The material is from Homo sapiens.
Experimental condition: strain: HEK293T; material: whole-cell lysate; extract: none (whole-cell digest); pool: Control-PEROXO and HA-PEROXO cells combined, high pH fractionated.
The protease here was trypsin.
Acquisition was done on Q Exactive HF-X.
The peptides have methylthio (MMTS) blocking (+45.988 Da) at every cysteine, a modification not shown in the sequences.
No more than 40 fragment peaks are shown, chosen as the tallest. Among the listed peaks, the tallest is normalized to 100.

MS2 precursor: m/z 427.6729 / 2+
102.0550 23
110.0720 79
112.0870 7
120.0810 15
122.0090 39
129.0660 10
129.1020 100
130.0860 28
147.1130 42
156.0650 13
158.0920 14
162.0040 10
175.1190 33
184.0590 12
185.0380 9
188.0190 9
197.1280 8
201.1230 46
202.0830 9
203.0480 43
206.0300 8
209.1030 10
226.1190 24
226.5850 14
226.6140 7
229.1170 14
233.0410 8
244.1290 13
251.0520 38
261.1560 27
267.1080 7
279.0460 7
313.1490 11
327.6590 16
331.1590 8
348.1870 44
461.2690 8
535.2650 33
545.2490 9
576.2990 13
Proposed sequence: CEDISNK
Chance of being right: 99%
Modified residues: only the fixed ones | Calculated mass: 853.3310 Da | Mass error: +0.3 ppm | Matched intensity: 45% | Cleavages seen: 5 of 6 | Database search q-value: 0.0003 | Protein: SWI/SNF-related matrix-associated actin-dependent regulator of chromatin subfamily A containing DEAD/H box 1 (SMARCAD1, Q9H4L7) | Organism: Homo sapiens | Observed mass: 853.331 Da | Residues the ladder does not order: C1-E2
Peaks accounted for:
102.0550 → imm E
122.0090 → a1
129.1020 → y1-H2O
130.0860 → y1-NH3
147.1130 → y1
244.1290 → y2-NH3
251.0520 → a2
261.1560 → y2
279.0460 → b2
331.1590 → y3-NH3
348.1870 → y3
461.2690 → y4
576.2990 → y5